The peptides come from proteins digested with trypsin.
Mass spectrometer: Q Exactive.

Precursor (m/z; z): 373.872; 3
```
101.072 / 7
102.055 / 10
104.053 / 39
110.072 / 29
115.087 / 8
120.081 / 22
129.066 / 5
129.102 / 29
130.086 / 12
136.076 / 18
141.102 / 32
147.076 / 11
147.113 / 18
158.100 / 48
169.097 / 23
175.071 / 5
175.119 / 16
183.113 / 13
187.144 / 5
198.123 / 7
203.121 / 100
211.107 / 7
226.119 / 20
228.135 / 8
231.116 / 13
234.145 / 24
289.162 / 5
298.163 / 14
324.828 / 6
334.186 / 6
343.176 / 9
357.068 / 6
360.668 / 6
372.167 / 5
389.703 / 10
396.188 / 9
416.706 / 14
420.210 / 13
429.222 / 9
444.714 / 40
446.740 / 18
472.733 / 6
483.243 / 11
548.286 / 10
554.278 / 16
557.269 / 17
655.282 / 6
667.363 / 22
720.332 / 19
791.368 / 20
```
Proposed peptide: INPQLAGHGGR 99%
Modifications: none
Elemental formula: C47H78N18O14
Share of listed intensity explained: 20%
Backbone bonds with an ion: 6 of 10
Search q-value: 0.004
Peptide ends: one end was not made by the enzyme
Stretches of unproven order: I1-N2, P3-Q4, G7-H8
Matched peaks:
```
101.072 / 7 immonium Q
102.055 / 10 ?
104.053 / 39 ?
110.072 / 29 immonium H
115.087 / 8 ?
120.081 / 22 ?
129.066 / 5 ?
129.102 / 29 ?
130.086 / 12 ?
136.076 / 18 ?
141.102 / 32 ?
147.076 / 11 ?
147.113 / 18 ?
158.100 / 48 ?
169.097 / 23 ?
175.071 / 5 ?
175.119 / 16 y1
183.113 / 13 ?
187.144 / 5 ?
198.123 / 7 ?
203.121 / 100 ?
211.107 / 7 b2-17
226.119 / 20 ?
228.135 / 8 b2
231.116 / 13 ?
234.145 / 24 ?
289.162 / 5 y3
298.163 / 14 y9^3+
324.828 / 6 ?
334.186 / 6 y7^2+
343.176 / 9 ?
357.068 / 6 ?
360.668 / 6 ?
372.167 / 5 ?
389.703 / 10 y8-17^2+
396.188 / 9 ?
416.706 / 14 ?
420.210 / 13 ?
429.222 / 9 ?
444.714 / 40 ?
446.740 / 18 y9^2+
472.733 / 6 ?
483.243 / 11 y5
548.286 / 10 ?
554.278 / 16 y6
557.269 / 17 ?
655.282 / 6 ?
667.363 / 22 y7
720.332 / 19 ?
791.368 / 20 ?
```